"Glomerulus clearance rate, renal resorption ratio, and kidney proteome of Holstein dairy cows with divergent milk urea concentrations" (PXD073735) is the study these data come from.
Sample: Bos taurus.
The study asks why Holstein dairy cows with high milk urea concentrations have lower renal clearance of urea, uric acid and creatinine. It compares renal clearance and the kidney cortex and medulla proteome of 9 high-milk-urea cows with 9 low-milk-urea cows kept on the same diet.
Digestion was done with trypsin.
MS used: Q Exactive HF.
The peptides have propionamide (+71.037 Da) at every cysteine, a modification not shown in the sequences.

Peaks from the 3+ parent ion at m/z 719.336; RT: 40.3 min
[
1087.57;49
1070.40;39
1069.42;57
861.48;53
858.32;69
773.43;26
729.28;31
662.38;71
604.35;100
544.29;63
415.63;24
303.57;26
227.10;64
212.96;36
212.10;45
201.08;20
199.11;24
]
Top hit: HYSPEDEPNPEAQPIAAYK
Confidence in the match: highly likely
Other contenders: none
Modified residues: none
Bonds covered: 5 of 18
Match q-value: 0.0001
From protein: AP2-associated protein kinase 1 (AAK1, H2XJE8)
Species: Bos taurus
Annotation: 199.11 (PE-CO internal); 201.08 (EA internal); 212.10 (PN internal); 227.10 (PE internal); 544.29 (y10²⁺); 662.38 (y6); 729.28 (b6); 858.32 (b7); 861.48 (y8); 1069.42 (b9); 1087.57 (y10)